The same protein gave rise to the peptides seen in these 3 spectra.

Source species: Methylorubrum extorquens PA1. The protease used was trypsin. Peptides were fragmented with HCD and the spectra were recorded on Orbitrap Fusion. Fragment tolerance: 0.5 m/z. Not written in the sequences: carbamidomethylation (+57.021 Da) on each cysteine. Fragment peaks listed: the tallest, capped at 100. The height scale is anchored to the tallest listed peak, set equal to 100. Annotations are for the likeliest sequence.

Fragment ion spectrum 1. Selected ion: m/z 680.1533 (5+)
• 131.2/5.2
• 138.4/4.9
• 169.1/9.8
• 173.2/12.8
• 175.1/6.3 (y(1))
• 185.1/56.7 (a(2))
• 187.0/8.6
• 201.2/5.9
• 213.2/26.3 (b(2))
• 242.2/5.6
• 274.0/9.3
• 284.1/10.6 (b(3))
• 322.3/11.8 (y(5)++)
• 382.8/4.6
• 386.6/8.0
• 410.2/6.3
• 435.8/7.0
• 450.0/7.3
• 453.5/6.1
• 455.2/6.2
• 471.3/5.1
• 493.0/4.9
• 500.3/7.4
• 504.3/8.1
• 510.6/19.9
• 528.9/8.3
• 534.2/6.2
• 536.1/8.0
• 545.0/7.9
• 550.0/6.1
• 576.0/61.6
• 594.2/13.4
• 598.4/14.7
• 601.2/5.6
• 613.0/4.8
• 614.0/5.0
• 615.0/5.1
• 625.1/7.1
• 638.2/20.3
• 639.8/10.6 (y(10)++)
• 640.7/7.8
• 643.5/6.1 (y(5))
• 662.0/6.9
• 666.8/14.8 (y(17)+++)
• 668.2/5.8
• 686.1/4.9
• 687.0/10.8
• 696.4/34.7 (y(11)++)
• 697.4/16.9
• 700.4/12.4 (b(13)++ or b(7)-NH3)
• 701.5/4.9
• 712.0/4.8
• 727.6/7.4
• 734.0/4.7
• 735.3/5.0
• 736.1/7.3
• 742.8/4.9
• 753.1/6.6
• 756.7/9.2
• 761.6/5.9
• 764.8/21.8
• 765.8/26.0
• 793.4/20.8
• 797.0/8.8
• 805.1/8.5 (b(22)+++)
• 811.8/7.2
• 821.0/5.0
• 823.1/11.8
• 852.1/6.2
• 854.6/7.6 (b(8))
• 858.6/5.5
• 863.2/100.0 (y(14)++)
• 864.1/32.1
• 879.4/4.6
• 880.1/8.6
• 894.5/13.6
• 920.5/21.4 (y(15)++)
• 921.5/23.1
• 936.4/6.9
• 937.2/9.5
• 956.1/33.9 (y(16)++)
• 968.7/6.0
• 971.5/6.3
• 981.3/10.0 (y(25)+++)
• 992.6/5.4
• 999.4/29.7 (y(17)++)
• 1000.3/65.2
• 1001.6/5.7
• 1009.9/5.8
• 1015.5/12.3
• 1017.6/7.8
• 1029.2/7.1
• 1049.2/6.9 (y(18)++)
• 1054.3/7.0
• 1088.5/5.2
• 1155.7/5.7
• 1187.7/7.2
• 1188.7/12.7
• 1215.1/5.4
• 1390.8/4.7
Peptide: VLAATFNHDTTEVSADPVHLMYVLEQAIRR
ID confidence: firm

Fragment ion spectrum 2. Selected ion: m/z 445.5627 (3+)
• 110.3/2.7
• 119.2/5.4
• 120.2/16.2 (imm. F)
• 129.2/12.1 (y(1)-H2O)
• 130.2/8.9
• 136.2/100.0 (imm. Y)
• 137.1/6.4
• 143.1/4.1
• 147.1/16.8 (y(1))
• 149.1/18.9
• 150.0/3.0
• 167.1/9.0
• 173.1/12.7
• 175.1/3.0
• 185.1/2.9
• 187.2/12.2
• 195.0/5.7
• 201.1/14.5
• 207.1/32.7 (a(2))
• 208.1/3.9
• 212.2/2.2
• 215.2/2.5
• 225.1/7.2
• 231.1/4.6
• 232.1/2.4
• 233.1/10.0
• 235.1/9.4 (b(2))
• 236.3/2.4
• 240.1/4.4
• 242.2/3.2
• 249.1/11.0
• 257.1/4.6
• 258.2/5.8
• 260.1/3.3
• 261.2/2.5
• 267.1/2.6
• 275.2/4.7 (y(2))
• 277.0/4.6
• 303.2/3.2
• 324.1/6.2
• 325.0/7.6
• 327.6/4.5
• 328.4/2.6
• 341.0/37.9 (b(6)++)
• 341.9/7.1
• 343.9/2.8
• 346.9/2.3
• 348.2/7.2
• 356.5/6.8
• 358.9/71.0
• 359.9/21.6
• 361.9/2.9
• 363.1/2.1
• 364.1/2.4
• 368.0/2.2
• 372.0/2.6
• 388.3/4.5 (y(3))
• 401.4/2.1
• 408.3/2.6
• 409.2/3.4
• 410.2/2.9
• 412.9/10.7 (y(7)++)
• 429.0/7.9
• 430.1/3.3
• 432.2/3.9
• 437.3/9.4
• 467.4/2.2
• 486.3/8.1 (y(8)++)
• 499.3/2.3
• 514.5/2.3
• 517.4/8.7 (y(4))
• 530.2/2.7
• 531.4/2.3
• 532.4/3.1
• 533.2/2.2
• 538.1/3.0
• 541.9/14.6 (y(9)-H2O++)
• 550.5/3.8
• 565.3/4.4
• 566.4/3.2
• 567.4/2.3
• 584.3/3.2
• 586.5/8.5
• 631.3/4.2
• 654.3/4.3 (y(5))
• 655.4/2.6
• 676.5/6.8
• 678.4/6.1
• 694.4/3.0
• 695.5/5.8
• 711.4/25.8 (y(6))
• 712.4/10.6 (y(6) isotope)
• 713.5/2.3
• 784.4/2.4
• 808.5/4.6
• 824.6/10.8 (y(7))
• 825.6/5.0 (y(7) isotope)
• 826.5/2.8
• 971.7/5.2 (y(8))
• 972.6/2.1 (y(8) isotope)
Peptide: YAEFIGHEIQK
ID confidence: firm

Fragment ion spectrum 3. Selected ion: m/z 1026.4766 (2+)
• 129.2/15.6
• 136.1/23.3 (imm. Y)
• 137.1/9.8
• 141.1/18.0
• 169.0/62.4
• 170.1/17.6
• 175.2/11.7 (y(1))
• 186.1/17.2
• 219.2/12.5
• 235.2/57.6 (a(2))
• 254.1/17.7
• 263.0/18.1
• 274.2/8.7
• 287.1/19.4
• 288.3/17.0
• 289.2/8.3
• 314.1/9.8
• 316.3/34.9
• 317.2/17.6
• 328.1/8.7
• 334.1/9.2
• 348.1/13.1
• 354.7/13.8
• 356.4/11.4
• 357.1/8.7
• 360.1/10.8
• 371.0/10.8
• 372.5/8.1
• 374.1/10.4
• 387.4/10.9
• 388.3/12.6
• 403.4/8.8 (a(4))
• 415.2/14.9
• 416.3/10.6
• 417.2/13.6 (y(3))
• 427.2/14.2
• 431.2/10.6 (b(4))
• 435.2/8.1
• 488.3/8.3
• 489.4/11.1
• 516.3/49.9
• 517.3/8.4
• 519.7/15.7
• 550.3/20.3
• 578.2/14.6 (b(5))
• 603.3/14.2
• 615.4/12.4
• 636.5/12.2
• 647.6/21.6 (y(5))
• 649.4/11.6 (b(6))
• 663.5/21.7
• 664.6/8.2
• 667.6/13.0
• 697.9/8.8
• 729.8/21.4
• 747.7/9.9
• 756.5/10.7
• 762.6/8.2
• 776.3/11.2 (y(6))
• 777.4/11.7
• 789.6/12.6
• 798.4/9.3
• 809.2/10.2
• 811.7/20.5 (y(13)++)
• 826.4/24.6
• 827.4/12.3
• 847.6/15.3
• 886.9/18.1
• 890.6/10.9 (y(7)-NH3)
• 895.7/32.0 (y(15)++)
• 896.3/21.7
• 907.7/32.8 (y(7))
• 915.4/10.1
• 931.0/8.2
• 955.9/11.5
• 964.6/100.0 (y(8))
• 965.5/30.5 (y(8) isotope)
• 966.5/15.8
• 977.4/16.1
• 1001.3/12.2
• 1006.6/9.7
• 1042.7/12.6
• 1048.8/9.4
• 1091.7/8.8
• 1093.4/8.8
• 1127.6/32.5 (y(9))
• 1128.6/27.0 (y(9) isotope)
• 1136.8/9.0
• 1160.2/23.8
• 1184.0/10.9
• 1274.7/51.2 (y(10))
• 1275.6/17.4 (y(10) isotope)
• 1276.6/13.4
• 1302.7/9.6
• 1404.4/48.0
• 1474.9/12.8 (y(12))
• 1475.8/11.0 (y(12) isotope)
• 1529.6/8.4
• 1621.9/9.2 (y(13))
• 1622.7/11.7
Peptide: VYPAFAEFYGMEETIER
ID confidence: firm

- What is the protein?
  PrkA family serine protein kinase (BK022_07615, A0A1S1P685).

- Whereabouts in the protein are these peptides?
  VYPAFAEFYGMEETIER (77-93), VLAATFNHDTTEVSADPVHLMYVLEQAIRR (433-462), YAEFIGHEIQK (485-495).

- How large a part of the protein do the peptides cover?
  9%, that is 58 of 650 residues.